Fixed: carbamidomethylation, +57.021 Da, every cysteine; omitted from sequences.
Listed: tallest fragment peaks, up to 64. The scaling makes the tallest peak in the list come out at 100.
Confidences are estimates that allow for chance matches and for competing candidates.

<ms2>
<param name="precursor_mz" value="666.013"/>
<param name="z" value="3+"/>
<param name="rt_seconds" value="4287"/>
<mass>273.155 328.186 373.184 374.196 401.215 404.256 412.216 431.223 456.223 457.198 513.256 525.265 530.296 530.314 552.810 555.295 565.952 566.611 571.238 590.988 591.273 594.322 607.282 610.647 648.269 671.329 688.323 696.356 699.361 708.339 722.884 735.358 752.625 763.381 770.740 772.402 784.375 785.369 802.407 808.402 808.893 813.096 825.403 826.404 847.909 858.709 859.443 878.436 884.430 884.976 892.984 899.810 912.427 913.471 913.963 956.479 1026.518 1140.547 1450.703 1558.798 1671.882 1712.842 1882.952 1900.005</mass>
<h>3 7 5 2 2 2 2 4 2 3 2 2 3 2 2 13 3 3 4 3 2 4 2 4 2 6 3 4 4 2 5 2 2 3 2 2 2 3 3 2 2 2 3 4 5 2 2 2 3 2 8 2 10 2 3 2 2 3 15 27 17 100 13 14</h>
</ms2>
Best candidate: LGIPFQTVDLSEEYKEK (confidence 99%)
Modified residues: none; Formula: C91H142N20O30; Cleavages seen: 10 of 16; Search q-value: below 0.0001; Protein: tRNA-specific 2-thiouridylase MnmA (mnmA, A5FHA9); Location: 63-79; Taxon: Flavobacterium johnsoniae
Assignments: 404.256 [y3]; 696.356 [y5]; 825.403 [y6]; 912.427 [y7]; 513.256 [y8^2]; 1140.547 [y9]; 808.402 [y13^2]; 1712.842 [y14]; 913.471 [y15^2]; 1882.952 [y16]; 1450.703 [y12-H2O]; 847.909 [y14-H2O^2]; 328.186 [internal VDL]

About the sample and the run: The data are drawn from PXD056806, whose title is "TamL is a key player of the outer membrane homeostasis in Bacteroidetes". Sample: Flavobacterium johnsoniae. Sample details: medium: CYE medium. Enzyme used for proteolysis: trypsin. Acquisition was done on timsTOF Pro.